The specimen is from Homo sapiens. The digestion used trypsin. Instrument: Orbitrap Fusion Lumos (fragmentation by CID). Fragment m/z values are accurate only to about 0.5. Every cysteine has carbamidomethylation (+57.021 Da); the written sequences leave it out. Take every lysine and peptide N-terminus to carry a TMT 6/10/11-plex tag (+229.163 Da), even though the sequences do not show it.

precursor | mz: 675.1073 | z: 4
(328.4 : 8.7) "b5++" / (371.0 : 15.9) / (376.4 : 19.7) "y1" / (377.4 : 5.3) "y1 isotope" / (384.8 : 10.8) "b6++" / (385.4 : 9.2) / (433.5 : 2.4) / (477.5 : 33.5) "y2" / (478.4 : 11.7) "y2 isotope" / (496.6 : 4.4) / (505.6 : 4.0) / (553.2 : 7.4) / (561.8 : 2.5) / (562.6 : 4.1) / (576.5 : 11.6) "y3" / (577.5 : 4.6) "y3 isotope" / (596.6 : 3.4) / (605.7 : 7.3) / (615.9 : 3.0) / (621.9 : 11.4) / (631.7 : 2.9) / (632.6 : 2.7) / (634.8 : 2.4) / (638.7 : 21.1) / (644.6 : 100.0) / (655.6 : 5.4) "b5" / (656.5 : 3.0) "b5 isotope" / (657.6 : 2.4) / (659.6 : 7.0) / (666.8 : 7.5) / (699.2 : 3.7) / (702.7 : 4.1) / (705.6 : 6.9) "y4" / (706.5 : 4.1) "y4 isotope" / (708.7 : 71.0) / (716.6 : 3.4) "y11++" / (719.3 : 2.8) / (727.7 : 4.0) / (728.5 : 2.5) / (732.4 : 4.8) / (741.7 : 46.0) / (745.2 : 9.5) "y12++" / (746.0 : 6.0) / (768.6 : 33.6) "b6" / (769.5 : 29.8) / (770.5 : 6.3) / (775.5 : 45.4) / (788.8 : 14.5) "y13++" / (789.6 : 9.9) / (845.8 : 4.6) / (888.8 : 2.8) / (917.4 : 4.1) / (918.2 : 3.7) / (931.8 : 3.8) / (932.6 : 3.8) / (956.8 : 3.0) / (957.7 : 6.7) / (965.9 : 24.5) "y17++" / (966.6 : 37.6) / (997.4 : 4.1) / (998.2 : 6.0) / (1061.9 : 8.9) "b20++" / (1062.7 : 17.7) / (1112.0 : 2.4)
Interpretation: SHSGGIPGSLSGGISHNSMEVTK
How sure: secure
Error: +1.6 ppm; Bond coverage: 9 of 22; Source protein: Rap1 GTPase-activating protein 2 (RAP1GAP2, Q684P5); Species: Homo sapiens; Neutral mass: 2696.400 Da; Residues the ladder does not order: S1-G5, P7-L10, G13-M19